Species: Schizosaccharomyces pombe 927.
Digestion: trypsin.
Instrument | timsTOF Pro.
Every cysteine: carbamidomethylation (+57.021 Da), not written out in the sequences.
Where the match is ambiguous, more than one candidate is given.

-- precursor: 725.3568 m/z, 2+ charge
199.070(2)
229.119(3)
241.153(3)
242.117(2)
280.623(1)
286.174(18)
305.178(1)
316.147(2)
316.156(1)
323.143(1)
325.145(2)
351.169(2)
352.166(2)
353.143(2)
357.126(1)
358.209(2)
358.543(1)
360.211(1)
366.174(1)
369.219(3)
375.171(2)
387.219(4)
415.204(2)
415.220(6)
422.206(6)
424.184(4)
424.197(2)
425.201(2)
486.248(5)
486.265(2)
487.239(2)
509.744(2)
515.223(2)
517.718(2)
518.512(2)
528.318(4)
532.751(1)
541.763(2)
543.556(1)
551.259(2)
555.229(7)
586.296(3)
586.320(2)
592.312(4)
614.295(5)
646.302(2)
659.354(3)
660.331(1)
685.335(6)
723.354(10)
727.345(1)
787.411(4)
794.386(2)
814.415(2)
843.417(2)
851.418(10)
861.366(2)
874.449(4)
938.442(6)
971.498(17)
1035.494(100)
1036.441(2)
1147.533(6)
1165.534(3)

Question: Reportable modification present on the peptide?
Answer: Yes, the peptide has oxidation on M14.

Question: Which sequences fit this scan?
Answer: SVVEPSGAMAVAGM[Oxidation]K, probability 0.99

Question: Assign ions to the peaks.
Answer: internal VE (229.12); b3 (286.17); y3 (351.17); y4-CH4SO (358.21); internal VAGM[Oxidation] (375.17); b4 (415.22); y4 (422.21); y11-NH3++ (509.74); y6 (592.31); y7-CH4SO (659.35); y7 (723.35); y9-CH4SO (787.41); y8 (794.39); y9 (851.42); y10-CH4SO (874.45); y10 (938.44); y11-CH4SO (971.50); y11 (1035.49)

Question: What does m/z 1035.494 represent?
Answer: The peak at m/z 1035.494 is the ion y11, which here means the last 11 residues (PSGAMAVAGMK), charge 1+.

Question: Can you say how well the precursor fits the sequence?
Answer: Theory gives m/z 725.3574; the error is then -0.9 ppm.